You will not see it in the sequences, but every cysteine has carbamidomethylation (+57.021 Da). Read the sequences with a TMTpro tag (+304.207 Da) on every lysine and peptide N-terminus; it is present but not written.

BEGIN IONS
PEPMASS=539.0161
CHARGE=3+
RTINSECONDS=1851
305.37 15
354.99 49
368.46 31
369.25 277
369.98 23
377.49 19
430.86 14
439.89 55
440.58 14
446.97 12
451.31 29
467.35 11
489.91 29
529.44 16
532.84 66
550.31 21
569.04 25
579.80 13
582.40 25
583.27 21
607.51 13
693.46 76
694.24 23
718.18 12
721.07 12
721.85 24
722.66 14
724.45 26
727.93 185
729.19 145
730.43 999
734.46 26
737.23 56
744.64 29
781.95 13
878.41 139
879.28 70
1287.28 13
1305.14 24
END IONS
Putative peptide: KPGSSVK
How sure: 99%
Not ruled out: none
Modifications: only the fixed ones; Elemental formula: C54[13C]21H130N12[15N]6O19; Error: -1.3 ppm; Matched intensity: 24%; Backbone bonds with an ion: 5 of 6; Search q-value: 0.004; Observed mass: 1614.026 Da
Peak annotations: 451.31 is y1 +K | 550.31 is y2 +V | 724.45 is y4 +SS | 878.41 is y6 +PG | 439.89 is y6++ | 369.25 is b1++ +K | 489.91 is b4++ +PGS | 879.28 is y6 M+1

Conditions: Source organism: Homo sapiens. Proteins were digested with trypsin. The fragmentation method was CID, and the measurements were made on Orbitrap Fusion Lumos. Fragment m/z values are accurate only to about 0.5.